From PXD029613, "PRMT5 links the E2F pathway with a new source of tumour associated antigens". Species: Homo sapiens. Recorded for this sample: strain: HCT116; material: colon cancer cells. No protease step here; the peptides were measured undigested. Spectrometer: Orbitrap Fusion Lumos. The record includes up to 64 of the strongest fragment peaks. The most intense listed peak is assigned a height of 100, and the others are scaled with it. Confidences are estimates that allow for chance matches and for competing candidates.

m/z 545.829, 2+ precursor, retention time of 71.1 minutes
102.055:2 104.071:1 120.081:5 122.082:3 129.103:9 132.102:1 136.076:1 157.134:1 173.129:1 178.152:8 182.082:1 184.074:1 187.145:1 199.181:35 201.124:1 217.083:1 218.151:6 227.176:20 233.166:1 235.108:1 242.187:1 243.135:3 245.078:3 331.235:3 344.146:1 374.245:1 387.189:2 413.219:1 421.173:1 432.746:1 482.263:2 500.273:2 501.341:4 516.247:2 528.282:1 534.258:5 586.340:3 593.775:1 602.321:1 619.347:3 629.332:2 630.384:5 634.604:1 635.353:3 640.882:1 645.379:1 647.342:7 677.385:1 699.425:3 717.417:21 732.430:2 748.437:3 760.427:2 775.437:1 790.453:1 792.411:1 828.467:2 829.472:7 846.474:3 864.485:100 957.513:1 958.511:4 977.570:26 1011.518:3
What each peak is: 102.06 [immonium E], 120.08 [immonium F], 199.18 [a2], 201.12 [y2-NH3], 217.08 [int SE], 218.15 [y2], 227.18 [b2], 235.11 [int FS], 242.19 [int IK], 331.24 [y3], 374.25 [b3], 387.19 [int SEGL], 421.17 [int FSEG], 432.75 [y8++], 501.34 [y5], 619.35 [a6], 629.33 [b6-H2O], 630.38 [y6], 647.34 [b6], 717.42 [y7], 732.43 [a7], 760.43 [b7], 846.47 [y8-H2O], 864.49 [y8], 977.57 [y9]
Sequence: ILFSEGLIKA 0.99
Modifications: none
Molecular formula: C52H87N11O14
Monoisotopic mass: 1089.6434 Da
Bonds covered: 8 of 9
Neutral mass: 1089.643 Da
Residues the ladder does not order: K9-A10